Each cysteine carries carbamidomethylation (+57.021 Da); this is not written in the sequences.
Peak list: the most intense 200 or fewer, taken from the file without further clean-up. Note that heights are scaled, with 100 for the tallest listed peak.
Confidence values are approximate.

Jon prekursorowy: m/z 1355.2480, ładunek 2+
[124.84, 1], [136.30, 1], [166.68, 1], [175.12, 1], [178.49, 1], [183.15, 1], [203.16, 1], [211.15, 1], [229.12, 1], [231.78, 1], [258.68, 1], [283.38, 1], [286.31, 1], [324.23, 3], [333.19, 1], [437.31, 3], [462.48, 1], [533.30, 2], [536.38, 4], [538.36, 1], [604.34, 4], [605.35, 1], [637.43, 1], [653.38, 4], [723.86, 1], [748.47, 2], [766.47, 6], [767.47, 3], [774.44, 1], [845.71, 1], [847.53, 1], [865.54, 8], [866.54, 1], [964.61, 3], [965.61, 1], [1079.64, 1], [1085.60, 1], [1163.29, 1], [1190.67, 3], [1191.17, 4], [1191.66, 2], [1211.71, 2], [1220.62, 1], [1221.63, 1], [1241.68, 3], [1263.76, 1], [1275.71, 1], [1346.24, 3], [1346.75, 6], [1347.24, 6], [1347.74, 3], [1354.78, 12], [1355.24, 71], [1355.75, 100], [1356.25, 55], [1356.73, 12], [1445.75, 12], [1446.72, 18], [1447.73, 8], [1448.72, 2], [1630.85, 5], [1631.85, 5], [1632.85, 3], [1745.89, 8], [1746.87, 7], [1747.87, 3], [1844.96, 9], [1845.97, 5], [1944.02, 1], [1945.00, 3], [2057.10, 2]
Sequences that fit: {"VETPLLLVVN(+0.98)GKPQGSSSQAVATVASR": "75%", "VETPLLLVVNGKPQ(+0.98)GSSSQAVATVASR": "20%"}
Localization is not certain.
Protein: Tetratricopeptide repeat protein 5 (TTC5, Q8N0Z6)
Taxon: Homo sapiens
Neutral mass: 2708.481 Da
Peak annotations (first sequence): y(1) = 175.12, internal-PL-CO = 183.15, internal-PL = 211.15, b(2) = 229.12, internal-PLL = 324.23, y(3) = 333.19, internal-PLLL = 437.31, y(5) = 533.30, internal-PLLLV = 536.38, y(6) = 604.34, b(6) = 653.38, b(7)-H2O = 748.47, b(7) = 766.47, b(8)-H2O = 847.53, b(8) = 865.54, b(8) isotope = 866.54, b(9) = 964.61, b(9) isotope = 965.61, b(10) = 1079.64, y(22)++ = 1085.60, y(24)++ = 1190.67, y(24)++ isotope = 1191.17, y(13) = 1220.62, y(13) isotope = 1221.63, parent-H2O++ = 1346.24, parent-H2O++ isotope = 1346.75, parent-H2O++ 2nd isotope = 1347.24, parent-H2O++ 3rd isotope = 1347.74, parent++ = 1355.24, parent++ isotope = 1355.75, parent++ 2nd isotope = 1356.25, y(15) = 1445.75, y(17) = 1630.85, y(17) isotope = 1631.85, y(17) 2nd isotope = 1632.85, y(18) = 1745.89, y(19) = 1844.96, y(19) isotope = 1845.97, y(20) = 1944.02, y(21) = 2057.10

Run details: Sample: Homo sapiens. enzyme=trypsin. Precursor fragmentation: HCD.